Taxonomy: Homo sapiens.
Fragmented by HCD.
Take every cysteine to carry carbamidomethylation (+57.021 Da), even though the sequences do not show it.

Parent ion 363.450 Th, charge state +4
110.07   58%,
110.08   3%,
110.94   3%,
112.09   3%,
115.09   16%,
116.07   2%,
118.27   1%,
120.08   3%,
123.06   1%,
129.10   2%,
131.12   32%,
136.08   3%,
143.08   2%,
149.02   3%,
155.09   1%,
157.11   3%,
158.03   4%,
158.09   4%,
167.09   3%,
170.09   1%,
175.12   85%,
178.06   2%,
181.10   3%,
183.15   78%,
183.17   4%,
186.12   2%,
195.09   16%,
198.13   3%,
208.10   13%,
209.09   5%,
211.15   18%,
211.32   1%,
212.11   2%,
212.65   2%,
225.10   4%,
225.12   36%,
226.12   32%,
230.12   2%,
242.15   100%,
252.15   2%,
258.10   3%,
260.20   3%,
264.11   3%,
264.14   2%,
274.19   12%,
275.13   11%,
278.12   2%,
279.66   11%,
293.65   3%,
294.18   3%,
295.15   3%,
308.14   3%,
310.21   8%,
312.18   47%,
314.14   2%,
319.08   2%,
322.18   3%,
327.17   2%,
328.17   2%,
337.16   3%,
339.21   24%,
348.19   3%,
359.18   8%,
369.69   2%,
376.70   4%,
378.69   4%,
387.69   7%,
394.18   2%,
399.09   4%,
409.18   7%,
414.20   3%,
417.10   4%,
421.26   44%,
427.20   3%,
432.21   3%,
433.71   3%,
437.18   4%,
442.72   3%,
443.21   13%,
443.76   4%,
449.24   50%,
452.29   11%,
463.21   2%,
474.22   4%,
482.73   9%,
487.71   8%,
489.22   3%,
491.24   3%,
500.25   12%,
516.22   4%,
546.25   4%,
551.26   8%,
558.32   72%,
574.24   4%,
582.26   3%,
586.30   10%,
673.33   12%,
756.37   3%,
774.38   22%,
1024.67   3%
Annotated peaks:
| m/z | ion |
|---|---|
| 110.07 | H immonium |
| 112.09 | R-NH3 immonium |
| 157.11 | y1-H2O |
| 158.09 | y1-NH3 |
| 175.12 | y1 |
| 183.15 | internal-PL-CO |
| 198.13 | internal-QP-CO |
| 211.15 | internal-PL |
| 212.11 | internal-QT-H2O |
| 225.12 | y3^2 |
| 226.12 | internal-QP |
| 230.12 | internal-QT |
| 242.15 | b2 |
| 275.13 | internal-HH |
| 293.65 | y4^2 |
| 295.15 | y2-NH3 |
| 312.18 | y2 |
| 322.18 | b3-NH3 |
| 327.17 | internal-PQT |
| 328.17 | y5-H2O^2 |
| 339.21 | b3 |
| 378.69 | y6-H2O^2 |
| 387.69 | y6^2 |
| 414.20 | internal-PQTS |
| 432.21 | y3-NH3 |
| 442.72 | y7-H2O^2 |
| 443.21 | y7-NH3^2 |
| 449.24 | y3 |
| 452.29 | b4 |
| 463.21 | internal-TSHH |
| 491.24 | y8-H2O^2 |
| 500.25 | y8^2 |
| 551.26 | internal-PQTSH |
| 586.30 | y4 |
| 673.33 | y5 |
| 756.37 | y6-H2O |
| 774.38 | y6 |
Top hit: LQPLPQTSHHHR
Confidence: 99%
Calculated mass: 1449.7589 Da
Bond coverage: 9 of 11
Source protein: Insulin-like 3 (INSL3, P51460)
Location: 91-102
Species: Homo sapiens
Measured neutral mass: 1449.771 Da
Residues whose order the peaks leave open: L1-Q2, P5-Q6